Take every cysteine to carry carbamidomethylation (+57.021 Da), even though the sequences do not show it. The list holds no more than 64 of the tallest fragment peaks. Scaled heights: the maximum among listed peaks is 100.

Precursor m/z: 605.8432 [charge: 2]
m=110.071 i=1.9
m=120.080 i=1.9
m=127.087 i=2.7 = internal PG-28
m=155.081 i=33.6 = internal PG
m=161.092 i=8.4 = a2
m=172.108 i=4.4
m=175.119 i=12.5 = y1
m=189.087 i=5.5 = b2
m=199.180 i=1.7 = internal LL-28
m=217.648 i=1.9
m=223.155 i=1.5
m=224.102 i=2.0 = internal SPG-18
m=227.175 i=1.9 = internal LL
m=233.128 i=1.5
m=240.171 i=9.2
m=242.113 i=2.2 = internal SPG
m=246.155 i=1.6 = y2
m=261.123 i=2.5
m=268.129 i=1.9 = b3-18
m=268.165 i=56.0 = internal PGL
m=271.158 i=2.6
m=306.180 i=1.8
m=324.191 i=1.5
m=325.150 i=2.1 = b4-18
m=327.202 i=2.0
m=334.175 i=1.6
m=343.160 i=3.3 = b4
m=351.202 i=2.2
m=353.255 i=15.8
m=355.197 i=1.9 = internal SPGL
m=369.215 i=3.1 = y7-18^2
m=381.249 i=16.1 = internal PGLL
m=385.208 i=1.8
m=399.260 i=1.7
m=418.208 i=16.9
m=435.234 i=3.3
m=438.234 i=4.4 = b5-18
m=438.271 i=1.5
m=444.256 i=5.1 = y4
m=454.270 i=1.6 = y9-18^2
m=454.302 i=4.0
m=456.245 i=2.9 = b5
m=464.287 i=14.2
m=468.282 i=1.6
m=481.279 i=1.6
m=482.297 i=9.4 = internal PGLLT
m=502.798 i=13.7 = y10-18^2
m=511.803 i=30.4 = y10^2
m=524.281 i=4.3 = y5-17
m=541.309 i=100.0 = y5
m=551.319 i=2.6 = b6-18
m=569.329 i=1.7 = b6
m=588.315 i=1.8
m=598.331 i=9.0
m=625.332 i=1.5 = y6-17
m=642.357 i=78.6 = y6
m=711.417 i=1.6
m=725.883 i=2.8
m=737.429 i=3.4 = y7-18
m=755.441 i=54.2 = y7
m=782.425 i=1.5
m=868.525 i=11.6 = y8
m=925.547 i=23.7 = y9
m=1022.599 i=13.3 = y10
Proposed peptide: TSPGLLTPPTAR
Estimated confidence: 0.99
Elemental formula: C53H91N15O17
Calculated monoisotopic mass: 1209.6717 Da
Precursor mass error: +0.1 ppm
Share of listed intensity explained: 82%
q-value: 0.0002
Protein: mannose-1-phosphate guanylyltransferase (A0A0F7SLT4)
Order not shown by the fragments: T1-S2, P9-T10

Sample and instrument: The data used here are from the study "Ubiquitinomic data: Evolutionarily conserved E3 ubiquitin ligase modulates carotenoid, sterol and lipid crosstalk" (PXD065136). The material is from Phaffia rhodozyma. The sample: strain: CBS 6938; genotype: wild type; material: cells; time: 12 h culture; extract: K-ε-GG ubiquitin remnant peptide enrichment. Proteins were cut into peptides with trypsin. Run on Q Exactive HF-X, fragmented with HCD.